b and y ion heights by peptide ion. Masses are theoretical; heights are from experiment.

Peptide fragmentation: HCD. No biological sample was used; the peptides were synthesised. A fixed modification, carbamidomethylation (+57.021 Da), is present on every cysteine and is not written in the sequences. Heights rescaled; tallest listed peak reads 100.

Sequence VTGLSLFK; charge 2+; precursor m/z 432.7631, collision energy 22
147.113 | 2 y1
201.123 | 43 b2
258.145 | 1 b3
294.181 | 3 y2
371.229 | 1 b4
383.229 | 8 y7 2+
407.265 | 1 y3
494.297 | 7 y4
607.381 | 3 y5
664.403 | 100 y6
765.451 | 56 y7

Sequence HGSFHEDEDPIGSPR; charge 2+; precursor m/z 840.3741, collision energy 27
195.088 | 15 b2
282.120 | 10 b3
416.225 | 5 y4
429.188 | 11 b4
566.247 | 11 b5
626.362 | 100 y6
695.290 | 9 b6
699.818 | 5 y12 2+
741.389 | 7 y7
743.334 | 15 y13 2+
771.845 | 34 y14 2+
810.317 | 12 b7
870.432 | 15 y8
939.359 | 5 b8
985.458 | 13 y9
1054.386 | 67 b9
1114.501 | 16 y10
1251.560 | 14 y11
1398.628 | 10 y12
1485.661 | 11 y13

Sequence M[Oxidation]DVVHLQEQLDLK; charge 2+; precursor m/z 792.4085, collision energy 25
147.113 | 22 y1
260.197 | 100 y2
263.070 | 22 b2
362.138 | 61 b3
375.224 | 24 y3
461.206 | 31 b4
488.308 | 7 y4
548.758 | 8 b9 2+
562.309 | 36 y9 2+
598.265 | 30 b5
611.843 | 18 y10 2+
616.366 | 15 y5
661.377 | 44 y11 2+
662.814 | 34 b11 2+
711.349 | 26 b6
719.356 | 13 b12 2+
745.409 | 15 y6
839.408 | 14 b7
873.468 | 35 y7
968.451 | 16 b8
986.552 | 42 y8
1096.509 | 13 b9
1123.611 | 74 y9
1209.593 | 13 b10
1222.679 | 37 y10
1324.620 | 61 b11
1437.704 | 17 b12

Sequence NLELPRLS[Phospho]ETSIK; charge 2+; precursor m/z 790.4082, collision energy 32
147.113 | 100 y1
228.134 | 88 b2
260.197 | 54 y2
347.229 | 18 y3
357.177 | 79 b3
448.277 | 17 y4
676.845 | 14 y11 2+
723.415 | 16 b6
1110.555 | 20 y9
1223.640 | 28 y10

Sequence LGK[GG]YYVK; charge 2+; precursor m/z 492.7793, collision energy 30
147.113 | 68 y1
171.113 | 12 b2
246.181 | 20 y2
407.727 | 21 y5 2+
409.245 | 16 y3
413.251 | 20 b3
572.308 | 33 y4
576.314 | 8 b4
739.377 | 14 b5
814.446 | 49 y5
838.446 | 15 b6
871.467 | 100 y6

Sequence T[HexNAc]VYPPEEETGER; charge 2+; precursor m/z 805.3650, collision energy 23
404.203 | 1 b2
462.231 | 1 y4
473.709 | 1 y8 2+
522.236 | 100 y9 2+
567.266 | 4 b3
603.767 | 66 y10 2+
720.316 | 1 y6
946.411 | 7 y8
1043.464 | 48 y9
1206.527 | 14 y10

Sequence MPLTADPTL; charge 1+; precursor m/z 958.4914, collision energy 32
229.101 | 39 b2
233.150 | 29 y2
330.202 | 90 y3
342.185 | 100 b3
443.232 | 44 b4
445.229 | 32 y4
629.296 | 83 b6

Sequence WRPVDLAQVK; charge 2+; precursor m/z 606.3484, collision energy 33
147.113 | 52 y1
246.181 | 48 y2
327.672 | 2 b5 2+
343.188 | 33 b2
374.240 | 8 y3
384.214 | 15 b6 2+
419.732 | 31 b7 2+
435.258 | 4 y8 2+
445.277 | 8 y4
483.761 | 20 b8 2+
513.309 | 4 y9 2+
533.296 | 4 b9 2+
539.309 | 5 b4
558.361 | 25 y5
654.336 | 64 b5
673.388 | 4 y6
767.420 | 37 b6
838.457 | 71 b7
869.509 | 32 y8
966.516 | 100 b8
1065.584 | 26 b9